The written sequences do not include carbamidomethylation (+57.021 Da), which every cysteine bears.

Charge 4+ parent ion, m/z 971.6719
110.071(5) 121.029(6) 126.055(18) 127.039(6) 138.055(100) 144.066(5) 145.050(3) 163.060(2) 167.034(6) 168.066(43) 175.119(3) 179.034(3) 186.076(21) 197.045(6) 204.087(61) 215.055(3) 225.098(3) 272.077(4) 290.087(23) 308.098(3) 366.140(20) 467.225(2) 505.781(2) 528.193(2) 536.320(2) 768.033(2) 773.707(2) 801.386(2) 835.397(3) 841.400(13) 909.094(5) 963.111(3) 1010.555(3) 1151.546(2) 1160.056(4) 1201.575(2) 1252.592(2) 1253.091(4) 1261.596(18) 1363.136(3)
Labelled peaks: 175.119 (y1), 536.320 (y4), 1010.555 (y8), 505.781 (y8^2), 225.098 (b2), 467.225 (b4), 138.055 (HexNAc fragment oxonium), 144.066 (HexNAc fragment oxonium), 168.066 (HexNAc-2H2O oxonium), 186.076 (HexNAc-H2O oxonium), 204.087 (HexNAc oxonium), 290.087 (NeuGc-H2O oxonium), 308.098 (NeuGc oxonium), 366.140 (HexHexNAc oxonium), 528.193 (Hex2HexNAc oxonium), 773.707 (Y0^3), 841.400 (Y1^3), 909.094 (Y2^3), 963.111 (Y3^3), 1160.056 (Y0^2), 1261.596 (Y1^2), 1363.136 (Y2^2), 110.071 (imm. H)
Best candidate: HSIEHFNN(+1564.54)NTDHSHLFTLR
Probability correct: 90%
Lower-ranked matches: none found
Mods: an N-glycan of composition HexNAc3Hex4NeuGc1 on N8
Molecular formula: C160H243N37O75
Error: +6.3 ppm
Intensity explained: 82%
From protein: Kininogen-1 (Kng1, O08677)
Location: 161-179
Taxon: Mus musculus
Observed mass: 3882.658 Da
Order not shown by the fragments: H1-S2, I3-E4, H5-D11, H12-L15, F16-L18

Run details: Species: Mus musculus. The sample: material: blood plasma. Proteolytic enzyme: trypsin. These are HCD spectra.